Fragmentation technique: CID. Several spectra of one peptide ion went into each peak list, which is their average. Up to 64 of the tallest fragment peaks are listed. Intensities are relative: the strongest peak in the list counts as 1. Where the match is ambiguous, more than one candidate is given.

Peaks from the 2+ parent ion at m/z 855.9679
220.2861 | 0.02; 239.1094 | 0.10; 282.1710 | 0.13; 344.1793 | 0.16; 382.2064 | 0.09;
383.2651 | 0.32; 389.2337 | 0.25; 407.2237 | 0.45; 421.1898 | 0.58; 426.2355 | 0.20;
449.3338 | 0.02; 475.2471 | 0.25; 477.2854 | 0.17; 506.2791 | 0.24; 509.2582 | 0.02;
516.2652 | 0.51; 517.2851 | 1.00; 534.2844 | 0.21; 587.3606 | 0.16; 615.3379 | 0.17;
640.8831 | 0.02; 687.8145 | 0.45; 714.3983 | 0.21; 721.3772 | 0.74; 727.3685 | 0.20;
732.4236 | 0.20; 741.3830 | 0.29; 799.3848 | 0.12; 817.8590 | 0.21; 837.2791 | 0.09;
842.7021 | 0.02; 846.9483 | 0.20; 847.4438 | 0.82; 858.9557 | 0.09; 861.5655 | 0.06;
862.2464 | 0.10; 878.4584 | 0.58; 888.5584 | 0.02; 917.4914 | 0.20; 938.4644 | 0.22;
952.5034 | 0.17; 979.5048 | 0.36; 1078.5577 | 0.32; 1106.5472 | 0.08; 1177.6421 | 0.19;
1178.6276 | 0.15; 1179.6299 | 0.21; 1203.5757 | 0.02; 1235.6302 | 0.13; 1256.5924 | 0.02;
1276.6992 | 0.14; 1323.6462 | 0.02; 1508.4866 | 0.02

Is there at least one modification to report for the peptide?
No reportable modification.

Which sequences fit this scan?
IASYVVVTHQHSTIR
Match confidence: very high, 99%

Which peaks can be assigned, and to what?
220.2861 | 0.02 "unassigned"; 239.1094 | 0.10 "unassigned"; 282.1710 | 0.13 "unassigned"; 344.1793 | 0.16 "unassigned"; 382.2064 | 0.09 "unassigned";
383.2651 | 0.32 "unassigned"; 389.2337 | 0.25 "y3"; 407.2237 | 0.45 "unassigned"; 421.1898 | 0.58 "unassigned"; 426.2355 | 0.20 "unassigned";
449.3338 | 0.02 "unassigned"; 475.2471 | 0.25 "unassigned"; 477.2854 | 0.17 "unassigned"; 506.2791 | 0.24 "unassigned"; 509.2582 | 0.02 "unassigned";
516.2652 | 0.51 "b5-H2O"; 517.2851 | 1.00 "unassigned"; 534.2844 | 0.21 "b5"; 587.3606 | 0.16 "unassigned"; 615.3379 | 0.17 "b6-H2O";
640.8831 | 0.02 "unassigned"; 687.8145 | 0.45 "unassigned"; 714.3983 | 0.21 "b7-H2O"; 721.3772 | 0.74 "unassigned"; 727.3685 | 0.20 "unassigned";
732.4236 | 0.20 "b7"; 741.3830 | 0.29 "y6"; 799.3848 | 0.12 "unassigned"; 817.8590 | 0.21 "unassigned"; 837.2791 | 0.09 "unassigned";
842.7021 | 0.02 "unassigned"; 846.9483 | 0.20 "parent-H2O++"; 847.4438 | 0.82 "parent-NH3++"; 858.9557 | 0.09 "unassigned"; 861.5655 | 0.06 "unassigned";
862.2464 | 0.10 "unassigned"; 878.4584 | 0.58 "y7"; 888.5584 | 0.02 "unassigned"; 917.4914 | 0.20 "unassigned"; 938.4644 | 0.22 "unassigned";
952.5034 | 0.17 "b9-H2O"; 979.5048 | 0.36 "y8"; 1078.5577 | 0.32 "y9"; 1106.5472 | 0.08 "unassigned"; 1177.6421 | 0.19 "y10";
1178.6276 | 0.15 "y10 M+1"; 1179.6299 | 0.21 "y10 M+2"; 1203.5757 | 0.02 "unassigned"; 1235.6302 | 0.13 "b11"; 1256.5924 | 0.02 "unassigned";
1276.6992 | 0.14 "y11"; 1323.6462 | 0.02 "unassigned"; 1508.4866 | 0.02 "unassigned"

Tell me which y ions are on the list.
y3, y6, y7, y8, y9, y10 and y11.

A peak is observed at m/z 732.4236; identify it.
The ion observed at m/z 732.4236 is b7. It represents the first 7 residues (IASYVVV), charge 1+.

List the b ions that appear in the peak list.
b5, b7 and b11.